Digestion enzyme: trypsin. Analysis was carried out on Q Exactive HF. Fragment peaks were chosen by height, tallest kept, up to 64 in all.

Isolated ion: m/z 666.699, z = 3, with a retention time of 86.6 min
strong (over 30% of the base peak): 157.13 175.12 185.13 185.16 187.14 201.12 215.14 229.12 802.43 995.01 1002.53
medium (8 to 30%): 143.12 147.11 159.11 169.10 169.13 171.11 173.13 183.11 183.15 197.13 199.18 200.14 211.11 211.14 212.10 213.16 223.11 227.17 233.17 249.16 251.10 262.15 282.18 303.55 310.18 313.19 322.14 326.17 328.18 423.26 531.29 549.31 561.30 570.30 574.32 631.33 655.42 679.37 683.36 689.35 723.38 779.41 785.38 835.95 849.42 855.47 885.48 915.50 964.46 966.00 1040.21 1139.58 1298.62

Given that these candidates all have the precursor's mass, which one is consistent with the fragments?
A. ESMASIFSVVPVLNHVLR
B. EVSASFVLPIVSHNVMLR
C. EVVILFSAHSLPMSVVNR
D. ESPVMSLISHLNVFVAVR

(C)
Matched ions (b and y): 1 for A, 3 for B, 12 for C and 1 for D.

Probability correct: 0.99
Peak assignments: 802.43 (y(7)); 201.12 (a(2)); 229.12 (b(2)); 175.12 (y(1)); 1002.53 (y(9)); 779.41 (y(14)^2+); 1139.58 (y(10)); 328.18 (b(3)); 310.18 (b(3)-H2O); 885.48 (y(16)^2+); 561.30 (y(10)-H2O^2+); 313.19 (internal VVN); 835.95 (y(15)^2+); 423.26 (b(4)-H2O); 211.11 (b(2)-H2O); 915.50 (y(8)); 855.47 (b(16)^2+); 570.30 (y(10)^2+)